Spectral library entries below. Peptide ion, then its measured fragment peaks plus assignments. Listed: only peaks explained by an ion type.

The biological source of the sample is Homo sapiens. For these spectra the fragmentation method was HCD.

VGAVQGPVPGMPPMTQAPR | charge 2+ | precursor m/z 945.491
101.071 5 immonium Q
127.087 4 GP-CO internal
129.102 5 a2
143.118 7 AV-CO internal
155.082 15 GP internal
157.097 20 b2
171.113 4 AV internal
175.119 5 y1
186.087 6 QG internal
200.140 6 a3
228.134 72 b3
254.150 6 GPV internal
255.145 4 y2-NH3
272.172 11 y2
283.141 5 QGP internal
285.156 12 VQG internal
286.122 6 PGM internal
299.208 26 a4
327.203 13 b4
343.209 6 y3
356.193 11 GAVQ internal
382.209 9 VQGP internal
427.266 3 a5
455.261 5 b5
555.259 4 PPMTQ internal
572.316 5 y5
609.336 4 b7
626.297 8 PPMTQA internal
800.410 10 y7
880.436 15 y8-NH3
897.463 78 y8
1028.502 6 y9
1085.522 9 y10
1165.551 7 y11-NH3
1182.576 100 y11
1378.695 13 y13
1435.719 19 y14
Confidence in the match: almost certain

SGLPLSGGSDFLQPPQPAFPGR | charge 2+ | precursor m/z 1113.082
175.120 2 y1
183.150 4 LP-CO internal
211.145 3 LP internal
258.146 2 b3
280.167 2 PLS-H2O internal
298.178 5 PLS internal
312.168 2 y3-NH3
323.173 2 QPP internal
329.195 24 y3
337.188 1 b4-H2O
355.200 4 b4
440.290 2 a5
468.285 2 b5
476.265 6 y4
491.263 1 PPQPA internal
499.254 1 PLSGGS internal
527.322 2 a6
547.304 1 y5
555.315 2 b6
638.330 4 PPQPAF internal
644.355 27 y6
755.387 1 y7-NH3
756.390 1 b9
869.468 6 y8
871.429 2 b10
949.494 3 y9-NH3
966.521 100 y9
975.502 1 y19-H2O²⁺
984.499 6 y19²⁺
1000.474 2 b11-H2O
1018.491 2 b11
1077.548 3 y10-NH3
1094.581 10 y10
1131.565 3 b12
1207.660 4 y11
1231.643 2 a13
1241.621 2 b13-H2O
1259.633 6 b13
1354.728 3 y12
1469.765 2 y13
1556.789 2 y14
1670.843 5 y16
1757.851 3 y17
Confidence in the match: almost certain

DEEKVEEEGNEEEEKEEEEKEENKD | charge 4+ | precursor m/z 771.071
102.055 80 immonium E
217.081 100 a2
240.134 42 EK-H2O internal
241.081 23 EE-H2O internal
245.076 78 b2
258.144 24 EK internal
259.092 25 EE internal
262.139 16 y2
374.118 19 b3
376.182 22 y3
437.200 19 y7-H2O²⁺
446.206 23 y7²⁺
601.282 37 b5
634.268 23 y5
644.762 17 b11²⁺
698.625 26 y17³⁺
730.324 29 b6
766.569 15 p-H2O⁴⁺
766.816 42 p-NH3⁴⁺
767.067 85 p-NH3⁴⁺ iso1
767.314 45 p-NH3⁴⁺ iso2
768.337 19 y12²⁺
827.671 15 y20³⁺
832.858 32 y13²⁺
859.368 31 b7
888.873 21 y14-NH3²⁺
897.379 46 y14²⁺
903.380 21 y22³⁺
946.401 25 y23³⁺
961.903 26 y15²⁺
1002.431 23 y8-H2O
1045.426 18 b9
1047.435 32 y17²⁺
Confidence in the match: almost certain

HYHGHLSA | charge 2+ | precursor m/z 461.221
86.097 60 immonium L/I
90.056 7 y1
110.072 100 immonium H
167.094 4 HG-CO internal
173.129 5 LS-CO internal
177.088 19 y2
195.090 7 HG internal
201.124 13 LS internal
251.151 8 HL internal
273.135 25 a2
301.130 27 b2
308.172 6 GHL internal
316.639 76 b5²⁺
332.147 4 HGH internal
373.181 18 b6²⁺
407.691 14 b7-H2O²⁺
416.697 21 b7²⁺
420.179 10 b3-H2O
427.231 6 y4
452.212 14 p-H2O²⁺
484.254 4 y5
495.211 7 b4
603.300 4 y6-H2O
604.272 9 a5
621.310 9 y6
632.270 28 b5
784.372 4 y7
Confidence in the match: almost certain